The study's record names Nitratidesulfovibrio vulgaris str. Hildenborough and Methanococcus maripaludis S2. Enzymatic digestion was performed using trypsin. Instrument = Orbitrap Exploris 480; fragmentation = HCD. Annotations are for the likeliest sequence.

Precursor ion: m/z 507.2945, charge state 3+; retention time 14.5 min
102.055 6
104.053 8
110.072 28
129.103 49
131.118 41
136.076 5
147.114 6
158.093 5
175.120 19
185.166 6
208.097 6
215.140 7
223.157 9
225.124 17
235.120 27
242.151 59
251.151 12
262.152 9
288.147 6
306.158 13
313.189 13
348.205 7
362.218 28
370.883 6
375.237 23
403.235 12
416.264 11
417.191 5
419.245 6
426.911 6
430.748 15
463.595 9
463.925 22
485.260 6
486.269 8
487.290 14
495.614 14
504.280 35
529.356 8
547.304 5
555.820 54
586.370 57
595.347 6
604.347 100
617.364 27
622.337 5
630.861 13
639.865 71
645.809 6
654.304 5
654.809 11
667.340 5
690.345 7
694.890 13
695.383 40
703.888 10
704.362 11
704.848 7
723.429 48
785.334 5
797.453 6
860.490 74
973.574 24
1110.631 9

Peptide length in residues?
Residue count: 14.

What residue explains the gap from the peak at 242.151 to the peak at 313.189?
The distance between the peaks is 71.038, which fits the residue mass of alanine (A), 71.037.

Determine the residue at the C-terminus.
Arginine, written R.

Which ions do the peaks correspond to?
110.072	H immonium
158.093	y_1-NH3
175.120	y_1
223.157	int(HI-CO)
225.124	b_2-NH3
235.120	int(PH)
242.151	b_2
251.151	int(HI)
306.158	int(APH)
313.189	b_3
348.205	int(PHI)
362.218	y_7^2
403.235	y_11^3
416.264	y_4
419.245	int(APHI)
426.911	y_12^3
430.748	y_8^2
487.290	y_9^2
547.304	b_5
555.820	y_10^2
586.370	y_6
604.347	y_11^2
639.865	y_12^2
695.383	y_13-NH3^2
703.888	y_13^2
723.429	y_7
797.453	b_7
860.490	y_8
973.574	y_9
1110.631	y_10

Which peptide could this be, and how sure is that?
LQAPHIHHGLALGR, 99%